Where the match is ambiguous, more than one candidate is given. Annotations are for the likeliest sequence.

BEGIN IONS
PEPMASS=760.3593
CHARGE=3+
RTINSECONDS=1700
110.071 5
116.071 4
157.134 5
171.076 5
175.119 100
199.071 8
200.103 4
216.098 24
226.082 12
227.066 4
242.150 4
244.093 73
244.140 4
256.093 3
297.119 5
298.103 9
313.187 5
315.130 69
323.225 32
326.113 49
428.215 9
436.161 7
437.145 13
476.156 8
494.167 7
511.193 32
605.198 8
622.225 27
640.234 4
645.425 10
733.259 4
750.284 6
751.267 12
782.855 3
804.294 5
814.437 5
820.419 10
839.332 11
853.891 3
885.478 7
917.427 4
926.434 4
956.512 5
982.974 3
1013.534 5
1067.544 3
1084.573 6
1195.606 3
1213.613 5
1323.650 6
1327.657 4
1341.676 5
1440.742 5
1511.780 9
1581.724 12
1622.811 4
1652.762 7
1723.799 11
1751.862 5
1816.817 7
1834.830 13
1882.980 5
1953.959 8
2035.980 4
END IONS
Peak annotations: 175.119 (y1+), 326.113 (y2+), 511.193 (y4+), 640.234 (y5+), 839.332 (y7+), 1341.676 (b10+), 1440.742 (b11+), 1511.780 (b12+), 820.419 (b13++), 1953.959 (b16+), 436.161 (y3-H2O+), 437.145 (y3-NH3+), 494.167 (y4-NH3+), 622.225 (y5-H2O+), 750.284 (y6-H2O+), 751.267 (y6-NH3+), 1323.650 (b10-H2O+), 1622.811 (b13-NH3+), 1751.862 (b14-NH3+), 200.103 (int. QA), 242.150 (int. IQ), 297.119 (int. QEG-H2O), 313.187 (int. AIQ), 315.130 (int. QEG), 428.215 (int. VAQE), 110.071 (imm H)
Candidate sequences:
1. (tmtpro)-NEAIQAAHDSVAQEGQC(triox)R 40%
Observed mass: 2278.056 Da

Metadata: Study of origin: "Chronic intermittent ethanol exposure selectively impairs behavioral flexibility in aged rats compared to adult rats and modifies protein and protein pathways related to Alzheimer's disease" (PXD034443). Biological source: Rattus norvegicus. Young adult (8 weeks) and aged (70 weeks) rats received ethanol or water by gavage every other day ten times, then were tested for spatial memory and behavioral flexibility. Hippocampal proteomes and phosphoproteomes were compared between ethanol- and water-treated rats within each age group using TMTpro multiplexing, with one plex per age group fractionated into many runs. Recorded for this sample: material: hippocampus; time: aged (70 weeks old at start); tmt mix: ethanol gavage and water gavage rats; fraction: 7. Proteolysis: trypsin. Acquisition instrument: Q Exactive HF.